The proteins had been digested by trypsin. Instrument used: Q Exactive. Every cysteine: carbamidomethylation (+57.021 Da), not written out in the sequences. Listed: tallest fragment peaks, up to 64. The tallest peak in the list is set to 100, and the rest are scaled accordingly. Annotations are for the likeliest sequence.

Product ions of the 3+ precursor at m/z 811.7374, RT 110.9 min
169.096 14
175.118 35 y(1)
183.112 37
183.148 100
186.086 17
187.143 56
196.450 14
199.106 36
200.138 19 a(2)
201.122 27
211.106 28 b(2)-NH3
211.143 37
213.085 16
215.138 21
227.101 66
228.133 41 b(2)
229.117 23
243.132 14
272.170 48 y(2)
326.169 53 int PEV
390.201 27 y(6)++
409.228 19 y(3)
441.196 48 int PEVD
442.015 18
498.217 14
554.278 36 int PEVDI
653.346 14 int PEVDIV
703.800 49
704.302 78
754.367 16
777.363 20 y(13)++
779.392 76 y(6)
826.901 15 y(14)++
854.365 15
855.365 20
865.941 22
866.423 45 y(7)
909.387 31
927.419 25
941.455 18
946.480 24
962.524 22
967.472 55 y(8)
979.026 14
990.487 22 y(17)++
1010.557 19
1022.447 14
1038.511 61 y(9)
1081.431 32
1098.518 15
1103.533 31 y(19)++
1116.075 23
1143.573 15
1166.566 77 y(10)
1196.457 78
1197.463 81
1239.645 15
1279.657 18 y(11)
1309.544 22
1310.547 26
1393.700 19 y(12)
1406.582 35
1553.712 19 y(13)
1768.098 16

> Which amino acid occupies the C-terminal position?
The residue is arginine (R).

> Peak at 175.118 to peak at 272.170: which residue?
Here the gap is 97.052, a match for proline (P) with its residue mass of 97.053.

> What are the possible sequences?
LNPEVDIVCNIQATSPCLHPR
How sure: high

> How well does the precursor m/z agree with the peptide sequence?
The m/z should be 811.7386 in theory, so the error is -1.5 ppm.

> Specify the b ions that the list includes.
b2.

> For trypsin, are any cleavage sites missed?
No missed cleavages.